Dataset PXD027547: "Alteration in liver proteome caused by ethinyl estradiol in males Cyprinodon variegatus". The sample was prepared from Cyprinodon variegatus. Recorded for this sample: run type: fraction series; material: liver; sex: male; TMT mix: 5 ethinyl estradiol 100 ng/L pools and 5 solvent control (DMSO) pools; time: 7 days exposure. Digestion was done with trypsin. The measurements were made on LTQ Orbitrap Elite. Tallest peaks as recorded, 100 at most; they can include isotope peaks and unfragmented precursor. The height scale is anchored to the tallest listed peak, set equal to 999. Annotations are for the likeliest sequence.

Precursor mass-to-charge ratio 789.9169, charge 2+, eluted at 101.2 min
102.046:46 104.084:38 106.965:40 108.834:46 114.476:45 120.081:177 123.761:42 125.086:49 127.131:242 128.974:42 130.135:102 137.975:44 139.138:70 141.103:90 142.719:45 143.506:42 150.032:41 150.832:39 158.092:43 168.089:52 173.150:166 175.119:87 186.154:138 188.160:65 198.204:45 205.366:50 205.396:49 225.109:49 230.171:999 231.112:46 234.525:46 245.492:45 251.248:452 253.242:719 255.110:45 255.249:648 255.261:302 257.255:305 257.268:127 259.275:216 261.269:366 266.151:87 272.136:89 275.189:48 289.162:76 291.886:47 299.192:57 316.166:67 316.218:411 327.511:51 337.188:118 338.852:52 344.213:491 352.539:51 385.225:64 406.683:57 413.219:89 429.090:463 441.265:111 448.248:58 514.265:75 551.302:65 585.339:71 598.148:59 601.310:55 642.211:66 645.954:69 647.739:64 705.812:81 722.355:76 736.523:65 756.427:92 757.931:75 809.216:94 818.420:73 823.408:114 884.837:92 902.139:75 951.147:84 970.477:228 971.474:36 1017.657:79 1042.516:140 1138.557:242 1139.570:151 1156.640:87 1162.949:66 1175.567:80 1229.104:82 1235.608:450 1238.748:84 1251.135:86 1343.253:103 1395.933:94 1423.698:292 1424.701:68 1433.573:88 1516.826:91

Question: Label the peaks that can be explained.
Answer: y1 (175.119), y2 (289.162), y6 (722.355), y7 (823.408), y8 (970.477), y10 (1138.557), y11 (1235.608), b1 (344.213), b2 (441.265), b5 (756.427), y1-17 (158.092), y2-17 (272.136), a1 (316.218), internal-PPA (266.151), internal-PAF (316.166), internal-PPAF (413.219), internal-PPAFT (514.265), imm F (120.081), cleaved tag (230.171), reporter ion (127.131), reporter ion (130.135), y8 isotope (971.474), y10 isotope (1139.570)

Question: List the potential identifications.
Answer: [TMT6plex]-NPPAFTFGQTNR (confidence 0.99)

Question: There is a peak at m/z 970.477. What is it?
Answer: At m/z 970.477 the ion is y8, which denotes the last 8 residues (FTFGQTNR), charge 1+.

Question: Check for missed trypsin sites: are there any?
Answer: The peptide contains none.